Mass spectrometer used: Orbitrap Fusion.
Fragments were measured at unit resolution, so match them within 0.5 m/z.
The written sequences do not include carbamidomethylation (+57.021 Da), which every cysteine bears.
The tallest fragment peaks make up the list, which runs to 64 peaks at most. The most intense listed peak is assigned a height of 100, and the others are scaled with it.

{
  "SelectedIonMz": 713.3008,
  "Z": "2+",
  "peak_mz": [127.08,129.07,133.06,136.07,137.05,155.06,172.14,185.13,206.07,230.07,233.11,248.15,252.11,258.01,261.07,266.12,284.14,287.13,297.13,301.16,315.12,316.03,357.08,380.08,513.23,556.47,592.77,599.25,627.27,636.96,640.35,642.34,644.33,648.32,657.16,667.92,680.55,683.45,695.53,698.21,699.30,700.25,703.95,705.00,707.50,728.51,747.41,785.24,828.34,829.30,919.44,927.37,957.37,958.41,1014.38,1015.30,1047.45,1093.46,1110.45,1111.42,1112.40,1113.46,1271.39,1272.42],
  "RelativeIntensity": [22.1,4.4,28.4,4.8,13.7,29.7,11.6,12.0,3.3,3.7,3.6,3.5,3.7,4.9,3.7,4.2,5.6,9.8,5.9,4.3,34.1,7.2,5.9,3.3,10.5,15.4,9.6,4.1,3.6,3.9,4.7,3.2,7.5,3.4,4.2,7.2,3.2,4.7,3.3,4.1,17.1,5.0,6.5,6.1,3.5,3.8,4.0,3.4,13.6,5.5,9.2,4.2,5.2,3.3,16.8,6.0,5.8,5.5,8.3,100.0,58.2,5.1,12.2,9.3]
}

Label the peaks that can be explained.
127.08 = a2, 137.05 = b2-18, 155.06 = b2, 185.13 = y1, 287.13 = a3, 297.13 = b3-18, 315.12 = b3, 357.08 = y3, 513.23 = y5, 556.47 = y11(2+), 642.34 = y6, 699.30 = y7, 700.25 = y7+i, 828.34 = y8, 829.30 = y8+i, 957.37 = y9, 958.41 = y9+i, 1014.38 = y10, 1015.30 = y10+i, 1093.46 = y11-18, 1111.42 = y11, 1112.40 = y11+i, 1271.39 = y12, 1272.42 = y12+i

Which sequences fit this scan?
1) GPCPGEEGEGVGDR[Label:13C(6)15N(4)] (0.99)